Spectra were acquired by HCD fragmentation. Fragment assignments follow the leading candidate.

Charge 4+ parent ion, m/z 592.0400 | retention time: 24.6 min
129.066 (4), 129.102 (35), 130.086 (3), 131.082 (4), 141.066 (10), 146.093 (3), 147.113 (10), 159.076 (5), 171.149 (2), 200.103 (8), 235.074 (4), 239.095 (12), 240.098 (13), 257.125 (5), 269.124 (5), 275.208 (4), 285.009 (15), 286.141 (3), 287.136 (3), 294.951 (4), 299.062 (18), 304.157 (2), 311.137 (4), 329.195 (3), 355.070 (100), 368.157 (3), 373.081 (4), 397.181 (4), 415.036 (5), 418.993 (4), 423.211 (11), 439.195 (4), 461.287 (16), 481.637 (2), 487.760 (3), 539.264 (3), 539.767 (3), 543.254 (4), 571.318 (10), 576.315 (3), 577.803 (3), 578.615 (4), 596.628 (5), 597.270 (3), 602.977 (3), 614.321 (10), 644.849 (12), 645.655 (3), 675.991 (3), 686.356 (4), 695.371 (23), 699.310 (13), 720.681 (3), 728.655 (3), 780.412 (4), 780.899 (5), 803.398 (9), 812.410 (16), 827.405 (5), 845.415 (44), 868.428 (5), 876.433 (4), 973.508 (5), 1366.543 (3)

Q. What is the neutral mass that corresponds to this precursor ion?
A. The expression (m/z − 1.00728) × 4 evaluates to 2364.131 Da.

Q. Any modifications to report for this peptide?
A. Yes, this peptide has oxidation on M9.

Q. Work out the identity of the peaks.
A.
y1	147.113
y2	275.208
y3	461.287
y4	576.315
y7	845.415
y7(2+)	423.211
y8	973.508
y11(2+)	644.849
y12(2+)	695.371
y14(2+)	812.410
y15(2+)	876.433
b2	159.076
b3	287.136
b5	543.254
y1-H2O	129.102
y1-NH3	130.086
y7-H2O	827.405
y14-CH4SO(2+)	780.412
y14-H2O(2+)	803.398
b2-H2O	141.066
b3-H2O	269.124
b4-H2O	397.181
b6-NH3	597.270
a2	131.082
internal-PGDDWK	699.310

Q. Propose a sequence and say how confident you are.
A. GTQQQAQSM(ox)TTTIKPGDDWKK
How sure: 99%

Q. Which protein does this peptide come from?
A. Probable ATP-dependent RNA helicase DDX6 (DDX6, P26196), residues 54 to 74.

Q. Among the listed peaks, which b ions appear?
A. b2, b3 and b5.